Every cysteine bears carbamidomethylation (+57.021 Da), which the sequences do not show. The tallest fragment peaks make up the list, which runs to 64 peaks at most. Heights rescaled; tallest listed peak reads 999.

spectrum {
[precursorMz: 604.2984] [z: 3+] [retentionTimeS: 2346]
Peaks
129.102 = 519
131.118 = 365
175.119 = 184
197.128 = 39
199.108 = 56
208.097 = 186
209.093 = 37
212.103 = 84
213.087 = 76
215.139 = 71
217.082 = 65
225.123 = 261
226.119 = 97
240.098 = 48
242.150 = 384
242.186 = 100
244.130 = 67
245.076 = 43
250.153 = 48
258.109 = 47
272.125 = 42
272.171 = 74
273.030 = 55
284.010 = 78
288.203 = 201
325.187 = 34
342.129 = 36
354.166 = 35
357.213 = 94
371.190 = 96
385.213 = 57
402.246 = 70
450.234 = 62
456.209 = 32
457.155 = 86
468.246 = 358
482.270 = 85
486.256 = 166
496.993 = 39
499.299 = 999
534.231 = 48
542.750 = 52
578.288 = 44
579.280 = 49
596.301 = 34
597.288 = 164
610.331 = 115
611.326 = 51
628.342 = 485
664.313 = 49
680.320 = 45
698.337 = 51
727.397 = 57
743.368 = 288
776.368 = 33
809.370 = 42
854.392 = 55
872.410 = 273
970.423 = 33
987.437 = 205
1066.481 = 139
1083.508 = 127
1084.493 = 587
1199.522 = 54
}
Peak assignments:
175.12  y(1) +R
288.20  y(2) +I
402.25  y(3) +N
499.30  y(4) +P
250.15  y(4)²⁺
628.34  y(5) +E
743.37  y(6) +D
872.41  y(7) +E
987.44  y(8) +N[Deamidated]
1084.49  y(9) +P
542.75  y(9)²⁺
1199.52  y(10) +D
664.31  y(11)²⁺ +K
242.15  b(2) +LQ
371.19  b(3) +E
727.40  b(6) +LKD
482.27  y(4)-NH3
610.33  y(5)-H2O
1066.48  y(9)-H2O
534.23  y(9)-NH3²⁺
776.37  y(13)-H2O²⁺
225.12  b(2)-NH3
354.17  b(3)-NH3
212.10  PN internal
213.09  DP internal
217.08  N[Deamidated]E-CO internal
240.10  QE-H2O internal
242.19  LK internal
244.13  KD internal
245.08  N[Deamidated]E internal
258.11  QE internal
325.19  PNI internal
342.13  PN[Deamidated]E internal
357.21  LKD internal
456.21  KDPN[Deamidated] internal
457.16  DPN[Deamidated]E internal
486.26  ELKD internal
Proposed peptide: LQELKDPN[Deamidated]EDEPNIR
Estimated probability: 0.99
Also possible: none close
Mods: deamidation on N8
Formula: C76H123N21O30
Calculated monoisotopic mass: 1809.8745 Da
Bonds covered: 13 of 14
Protein match: Differentially expressed in FDCP 8 homolog (DEF8, Q6ZN54)
Position in protein: 181-195
Species: Homo sapiens
Order not shown by the fragments: L1-Q2

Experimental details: The sample was prepared from Homo sapiens. enzyme=trypsin. Fragmentation type: HCD.